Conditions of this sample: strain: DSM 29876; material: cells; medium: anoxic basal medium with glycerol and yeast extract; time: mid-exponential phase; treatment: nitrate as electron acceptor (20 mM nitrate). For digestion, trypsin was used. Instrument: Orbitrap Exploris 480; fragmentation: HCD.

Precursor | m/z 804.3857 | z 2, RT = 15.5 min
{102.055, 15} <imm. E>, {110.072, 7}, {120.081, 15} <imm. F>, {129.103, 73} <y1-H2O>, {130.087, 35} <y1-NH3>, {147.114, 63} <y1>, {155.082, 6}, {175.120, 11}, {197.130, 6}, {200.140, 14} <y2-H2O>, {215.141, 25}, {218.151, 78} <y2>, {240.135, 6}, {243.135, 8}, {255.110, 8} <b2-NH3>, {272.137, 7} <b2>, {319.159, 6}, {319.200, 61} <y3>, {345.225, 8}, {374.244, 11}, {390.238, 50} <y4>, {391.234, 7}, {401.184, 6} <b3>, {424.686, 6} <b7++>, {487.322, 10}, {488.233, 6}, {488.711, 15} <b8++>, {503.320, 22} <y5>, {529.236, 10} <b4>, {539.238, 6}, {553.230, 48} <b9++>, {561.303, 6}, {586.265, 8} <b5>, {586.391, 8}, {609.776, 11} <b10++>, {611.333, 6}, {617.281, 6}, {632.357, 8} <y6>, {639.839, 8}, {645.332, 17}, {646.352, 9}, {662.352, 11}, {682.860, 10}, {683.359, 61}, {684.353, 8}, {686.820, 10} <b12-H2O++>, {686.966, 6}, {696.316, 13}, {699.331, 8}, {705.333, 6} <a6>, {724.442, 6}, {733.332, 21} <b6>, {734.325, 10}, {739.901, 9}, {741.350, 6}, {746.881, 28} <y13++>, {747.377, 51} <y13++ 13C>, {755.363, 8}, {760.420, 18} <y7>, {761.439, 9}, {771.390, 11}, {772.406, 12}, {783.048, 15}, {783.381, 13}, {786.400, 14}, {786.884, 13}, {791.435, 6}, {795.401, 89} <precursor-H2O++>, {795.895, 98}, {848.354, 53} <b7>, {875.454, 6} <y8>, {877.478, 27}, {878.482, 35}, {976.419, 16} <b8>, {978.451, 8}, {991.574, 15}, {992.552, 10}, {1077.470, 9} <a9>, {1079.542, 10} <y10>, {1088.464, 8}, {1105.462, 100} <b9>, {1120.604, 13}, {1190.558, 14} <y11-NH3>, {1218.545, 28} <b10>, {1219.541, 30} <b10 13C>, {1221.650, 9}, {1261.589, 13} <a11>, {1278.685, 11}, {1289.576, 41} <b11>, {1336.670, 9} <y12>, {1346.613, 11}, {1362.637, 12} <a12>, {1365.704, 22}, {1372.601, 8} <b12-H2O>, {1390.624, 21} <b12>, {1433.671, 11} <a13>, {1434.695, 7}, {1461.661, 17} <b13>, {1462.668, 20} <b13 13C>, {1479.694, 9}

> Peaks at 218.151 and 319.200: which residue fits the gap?
Here the gap is 101.049, a match for threonine (T) with its residue mass of 101.048.

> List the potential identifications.
DREQGFDQEIATAK
Posterior probability: 90%
Not ruled out: none
Apparently also in the isolation window: EISGTEISKTESLGR (2+), giving 175.120 (y1), 243.135 (b2), 345.225 (y3), 561.303 (y5), 617.281 (b6), 662.352 (y6), 877.478 (y8)